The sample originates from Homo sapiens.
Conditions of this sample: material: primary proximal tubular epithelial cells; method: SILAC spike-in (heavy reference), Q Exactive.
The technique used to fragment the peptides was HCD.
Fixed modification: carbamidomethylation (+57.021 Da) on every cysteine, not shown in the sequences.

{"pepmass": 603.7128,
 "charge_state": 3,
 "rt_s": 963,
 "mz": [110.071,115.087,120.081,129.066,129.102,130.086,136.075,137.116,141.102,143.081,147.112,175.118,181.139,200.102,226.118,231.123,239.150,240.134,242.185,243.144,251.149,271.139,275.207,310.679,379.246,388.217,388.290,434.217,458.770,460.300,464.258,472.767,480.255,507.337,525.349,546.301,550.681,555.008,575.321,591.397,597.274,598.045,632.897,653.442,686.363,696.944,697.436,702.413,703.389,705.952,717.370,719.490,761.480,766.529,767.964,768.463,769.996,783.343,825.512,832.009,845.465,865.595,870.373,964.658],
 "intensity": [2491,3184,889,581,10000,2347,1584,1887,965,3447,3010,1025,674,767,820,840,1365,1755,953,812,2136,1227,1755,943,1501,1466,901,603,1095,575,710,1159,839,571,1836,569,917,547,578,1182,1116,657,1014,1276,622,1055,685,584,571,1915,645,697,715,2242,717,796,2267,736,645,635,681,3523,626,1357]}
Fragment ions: 129.102 -> y_1-18, 865.595 -> y_7, 143.081 -> b_2, 115.087 -> a_2, 147.112 -> y_1, 110.071 -> imm. H, 130.086 -> y_1-17, 769.996 -> y_13^2+, 766.529 -> y_6, 251.149 -> internal-HL, 705.952 -> y_12^2+, 525.349 -> y_4, 275.207 -> y_2, 379.246 -> internal-LKH, 964.658 -> y_8, 653.442 -> y_5, 271.139 -> b_3, 472.767 -> b_9^2+, 242.185 -> internal-LK, 388.290 -> y_3, 120.081 -> imm. F, 243.144 -> a_3, 768.463 -> b_14^2+ isotope, 200.102 -> internal-AQ, 767.964 -> b_14^2+, 761.480 -> y_13-17^2+, 464.258 -> b_9-17^2+, 697.436 -> y_12-17^2+, 845.465 -> b_8, 825.512 -> y_14-17^2+, 717.370 -> b_7, 832.009 -> b_15^2+, 702.413 -> b_13-18^2+, 507.337 -> y_4-18
Top candidate: AAQKGFNKVVLKHLKK (0.99)
Formula: C84H145N25O19 | Calculated mass: 1808.1149 Da | Mass error: +0.9 ppm | Matched intensity: 68% | Protein match: DNA-dependent protein kinase catalytic subunit (PRKDC, P78527) | Position in protein: 821-836